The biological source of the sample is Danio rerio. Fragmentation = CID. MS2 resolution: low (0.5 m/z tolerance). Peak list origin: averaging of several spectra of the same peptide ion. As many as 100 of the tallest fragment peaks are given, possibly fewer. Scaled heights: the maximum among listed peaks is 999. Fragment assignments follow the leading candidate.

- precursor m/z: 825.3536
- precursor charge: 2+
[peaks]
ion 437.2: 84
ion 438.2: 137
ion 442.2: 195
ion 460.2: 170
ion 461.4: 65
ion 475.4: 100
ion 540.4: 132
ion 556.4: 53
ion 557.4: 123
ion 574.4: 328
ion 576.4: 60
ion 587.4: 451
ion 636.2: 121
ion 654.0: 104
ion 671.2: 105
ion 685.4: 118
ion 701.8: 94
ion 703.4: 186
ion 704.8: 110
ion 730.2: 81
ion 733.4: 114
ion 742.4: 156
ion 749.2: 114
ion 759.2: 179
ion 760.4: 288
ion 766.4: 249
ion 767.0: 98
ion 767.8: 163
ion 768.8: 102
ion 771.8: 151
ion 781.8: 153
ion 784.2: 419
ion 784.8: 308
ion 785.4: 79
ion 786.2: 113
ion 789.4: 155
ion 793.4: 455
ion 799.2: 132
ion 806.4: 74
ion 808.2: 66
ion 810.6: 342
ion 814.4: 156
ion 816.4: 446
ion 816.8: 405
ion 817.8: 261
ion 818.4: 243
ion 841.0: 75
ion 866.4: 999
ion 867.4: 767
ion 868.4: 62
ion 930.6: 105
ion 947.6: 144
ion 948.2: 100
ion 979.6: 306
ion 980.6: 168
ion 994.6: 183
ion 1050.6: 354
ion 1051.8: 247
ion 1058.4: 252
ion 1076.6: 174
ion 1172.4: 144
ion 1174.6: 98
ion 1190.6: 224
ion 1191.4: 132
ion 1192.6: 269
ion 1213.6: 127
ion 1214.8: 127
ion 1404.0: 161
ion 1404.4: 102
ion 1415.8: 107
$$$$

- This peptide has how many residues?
  The peptide is 14 residues long.

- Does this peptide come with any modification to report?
  Yes. Modification list: oxidation on M2.

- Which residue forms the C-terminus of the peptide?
  It is lysine (K).

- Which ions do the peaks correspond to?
  y4 at 460.2, y5 +N at 574.4, y6 +E at 703.4, y7 +Y at 866.4, y8 +L at 979.6, y9 +A at 1050.6, y10 +Y at 1213.6, y12 +SD at 1415.8, b4 at 437.2, b6 +YA at 671.2, b8 +LY at 947.6, b9 +E at 1076.6, b10 +N at 1190.6, y5-H2O at 556.4, y5-NH3 at 557.4, y6-H2O at 685.4, b7-H2O at 766.4, precursor-H2O^2 at 816.4, y4 isotope at 461.4, y8 isotope at 980.6, b10 isotope at 1191.4

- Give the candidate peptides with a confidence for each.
    SM[Oxidation]SDYALYENPDTK [very high]